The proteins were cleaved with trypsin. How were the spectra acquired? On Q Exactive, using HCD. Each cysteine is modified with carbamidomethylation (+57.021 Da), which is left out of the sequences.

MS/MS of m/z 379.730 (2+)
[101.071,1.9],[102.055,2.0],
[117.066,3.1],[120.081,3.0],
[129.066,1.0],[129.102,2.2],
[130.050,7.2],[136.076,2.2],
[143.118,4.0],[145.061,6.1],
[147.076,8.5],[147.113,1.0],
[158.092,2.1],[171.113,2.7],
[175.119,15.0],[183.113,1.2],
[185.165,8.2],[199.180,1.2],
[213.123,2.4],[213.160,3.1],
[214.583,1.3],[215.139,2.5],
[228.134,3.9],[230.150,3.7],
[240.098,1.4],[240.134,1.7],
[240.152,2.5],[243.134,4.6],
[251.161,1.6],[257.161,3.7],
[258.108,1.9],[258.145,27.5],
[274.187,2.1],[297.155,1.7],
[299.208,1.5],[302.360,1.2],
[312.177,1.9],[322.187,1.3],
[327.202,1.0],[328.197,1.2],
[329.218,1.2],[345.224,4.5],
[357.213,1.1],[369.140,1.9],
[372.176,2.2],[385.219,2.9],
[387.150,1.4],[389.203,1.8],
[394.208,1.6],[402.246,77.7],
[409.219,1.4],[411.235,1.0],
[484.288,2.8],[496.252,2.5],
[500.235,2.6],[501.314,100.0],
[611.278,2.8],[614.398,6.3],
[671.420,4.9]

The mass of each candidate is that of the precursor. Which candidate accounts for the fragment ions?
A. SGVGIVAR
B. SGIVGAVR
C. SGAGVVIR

SGIVGAVR, choice B. Matched b and y ions: 5 for A, 11 for B and 4 for C.

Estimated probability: 0.99
Peak assignments:
101.071 internal GA-CO
117.066 a2
129.066 internal GA
143.118 internal GI-CO
145.061 b2
158.092 y1-NH3
171.113 internal GI
175.119 y1
185.165 internal IV-CO
213.160 internal IV
228.134 internal VGA
230.150 a3
240.134 b3-H2O
251.161 y5²⁺
257.161 y2-NH3
258.145 b3
274.187 y2
327.202 internal GIVG
328.197 y3-NH3
329.218 a4
345.224 y3
357.213 b4
385.219 y4-NH3
402.246 y4
484.288 y5-NH3
501.314 y5
614.398 y6
671.420 y7